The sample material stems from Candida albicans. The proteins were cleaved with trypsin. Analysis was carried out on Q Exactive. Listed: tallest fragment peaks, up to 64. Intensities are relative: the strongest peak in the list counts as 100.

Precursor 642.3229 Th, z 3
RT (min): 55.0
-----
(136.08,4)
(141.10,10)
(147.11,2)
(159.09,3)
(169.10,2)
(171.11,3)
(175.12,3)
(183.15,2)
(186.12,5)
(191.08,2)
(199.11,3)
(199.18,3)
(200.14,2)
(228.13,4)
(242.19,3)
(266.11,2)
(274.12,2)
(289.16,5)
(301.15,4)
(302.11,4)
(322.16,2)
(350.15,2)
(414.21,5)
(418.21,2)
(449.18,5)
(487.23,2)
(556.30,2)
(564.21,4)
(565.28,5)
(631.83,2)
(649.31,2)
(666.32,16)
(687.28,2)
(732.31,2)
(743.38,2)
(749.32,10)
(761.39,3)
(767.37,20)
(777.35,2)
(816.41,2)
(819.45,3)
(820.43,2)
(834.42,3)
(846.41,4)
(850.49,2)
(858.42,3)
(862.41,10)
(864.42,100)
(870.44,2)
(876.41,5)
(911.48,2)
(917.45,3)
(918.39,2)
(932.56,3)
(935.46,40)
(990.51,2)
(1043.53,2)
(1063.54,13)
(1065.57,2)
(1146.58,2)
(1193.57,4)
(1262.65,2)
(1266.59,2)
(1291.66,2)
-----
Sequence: [Carbamidomethyl]-KDWFDIKAPTTFENR (confidence 0.70); alternatively K[Carbamidomethyl]DWFDIKAPTTFENR (confidence 0.20)
Protein match: Small ribosomal subunit protein eS1 (RPS1, P40910)
Residues: 27-41
Species: Candida albicans
Observed mass: 1923.947 Da
Annotation under the best match:
internal AP-CO	141.10
imm W	159.09
internal AP	169.10
internal PT-CO	171.11
y1+	175.12
b1+	186.12
internal PT	199.11
internal KA	200.14
internal IK	242.19
internal DW-CO	274.12
y2+	289.16
b2+	301.15
internal DW	302.11
y3+	418.21
internal DWF	449.18
b3+	487.23
internal DWFD	564.21
y4+	565.28
y5+	666.32
b5+	749.32
y6+	767.37
a6+	834.42
y7-H2O+	846.41
b6+	862.41
y7+	864.42
y8-H2O+	917.45
y8+	935.46
b7+	990.51
b8-H2O+	1043.53
y9+	1063.54
y11+	1291.66